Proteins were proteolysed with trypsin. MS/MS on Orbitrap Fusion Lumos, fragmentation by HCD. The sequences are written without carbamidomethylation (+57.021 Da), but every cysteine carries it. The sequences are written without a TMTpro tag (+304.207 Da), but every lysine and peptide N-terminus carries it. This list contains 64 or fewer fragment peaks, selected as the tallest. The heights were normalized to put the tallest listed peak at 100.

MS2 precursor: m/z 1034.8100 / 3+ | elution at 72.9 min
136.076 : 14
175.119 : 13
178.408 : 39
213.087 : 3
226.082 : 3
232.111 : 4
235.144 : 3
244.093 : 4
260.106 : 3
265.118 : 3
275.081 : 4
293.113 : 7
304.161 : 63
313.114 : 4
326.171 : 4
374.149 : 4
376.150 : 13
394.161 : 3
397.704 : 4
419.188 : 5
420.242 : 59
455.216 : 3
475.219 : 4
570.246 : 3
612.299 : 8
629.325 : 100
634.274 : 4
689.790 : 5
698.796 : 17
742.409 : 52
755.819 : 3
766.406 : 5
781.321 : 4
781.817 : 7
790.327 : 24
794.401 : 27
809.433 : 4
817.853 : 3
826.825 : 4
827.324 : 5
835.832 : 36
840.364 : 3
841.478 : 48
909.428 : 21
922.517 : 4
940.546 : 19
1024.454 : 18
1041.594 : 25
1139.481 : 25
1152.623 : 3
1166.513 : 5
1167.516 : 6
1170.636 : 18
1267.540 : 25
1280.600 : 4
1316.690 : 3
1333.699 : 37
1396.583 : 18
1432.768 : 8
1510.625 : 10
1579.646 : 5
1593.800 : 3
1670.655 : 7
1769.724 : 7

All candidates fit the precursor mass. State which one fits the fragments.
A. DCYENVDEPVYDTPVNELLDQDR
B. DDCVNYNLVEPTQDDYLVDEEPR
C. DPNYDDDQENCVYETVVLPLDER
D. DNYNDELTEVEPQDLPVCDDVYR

Pick C, DPNYDDDQENCVYETVVLPLDER. b and y ions with a match: 2 for A, 2 for B, 21 for C and 3 for D.

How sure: firm
Interpreted peaks: 175.119 y1, 304.161 y2, 419.188 y3, 629.325 y5, 742.409 y6, 841.478 y7, 940.546 y8, 1041.594 y9, 1170.636 y10, 1333.699 y11, 1432.768 y12, 420.242 b1, 794.401 b4, 909.428 b5, 1024.454 b6, 1139.481 b7, 1267.540 b8, 1396.583 b9, 1510.625 b10, 1670.655 b11, 1769.724 b12, 612.299 y5-NH3, 1152.623 y10-H2O, 766.406 a4, 232.111 internal-CV-CO, 244.093 internal-DQ, 260.106 internal-CV, 265.118 internal-YE-CO, 275.081 internal-NC, 293.113 internal-YE, 326.171 internal-PLD, 374.149 internal-NCV, 376.150 internal-YET-H2O, 394.161 internal-YET, 455.216 internal-PLDE, 136.076 immonium Y